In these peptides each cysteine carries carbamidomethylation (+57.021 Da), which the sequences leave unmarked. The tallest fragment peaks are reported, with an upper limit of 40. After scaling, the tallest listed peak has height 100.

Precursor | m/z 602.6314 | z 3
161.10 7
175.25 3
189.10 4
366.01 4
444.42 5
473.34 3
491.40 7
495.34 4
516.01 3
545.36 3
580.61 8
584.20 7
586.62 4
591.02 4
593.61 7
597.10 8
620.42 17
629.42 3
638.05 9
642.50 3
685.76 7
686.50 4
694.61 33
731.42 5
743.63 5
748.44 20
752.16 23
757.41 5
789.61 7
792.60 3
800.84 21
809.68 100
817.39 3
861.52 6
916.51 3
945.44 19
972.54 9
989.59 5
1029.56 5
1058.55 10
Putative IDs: {"GMDDIREQIQETSKR": 0.99}
Modified residues: none | Molecular formula: C72H124N24O28S | Calculated monoisotopic mass: 1804.8738 Da | Explained intensity: 77% | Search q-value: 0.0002 | Order not shown by the fragments: G1-M2, R6-E7, T12-K14
Labelled peaks: 175.25 = y1+; 491.40 = y4+; 620.42 = y5+; 748.44 = y6+; 861.52 = y7+; 989.59 = y8+; 495.34 = y8++; 638.05 = y10++; 694.61 = y11++; 752.16 = y12++; 809.68 = y13++; 189.10 = b2+; 817.39 = b7+; 945.44 = b8+; 1058.55 = b9+; 731.42 = y6-NH3+; 972.54 = y8-NH3+; 161.10 = a2+; 800.84 = y13-H2O++ or y13-NH3++; 597.10 = precursor-H2O+++

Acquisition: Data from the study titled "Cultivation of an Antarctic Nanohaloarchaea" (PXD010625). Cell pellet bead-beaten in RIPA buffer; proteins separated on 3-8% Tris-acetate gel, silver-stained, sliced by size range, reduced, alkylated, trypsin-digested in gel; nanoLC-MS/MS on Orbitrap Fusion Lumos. Recorded for this sample: run type: fraction series; organism: Candidatus Nanohaloarchaeum antarcticus with Halorubrum lacusprofundi (enrichment co-culture); material: cells (whole cell protein extract); extract: SDS-PAGE gel slice, in-gel trypsin digest; fraction: gel slice 95-175 kDa. Proteolysis was carried out with trypsin. Data acquired on Orbitrap Fusion Lumos. Expect fragment mass errors of up to 0.5 m/z.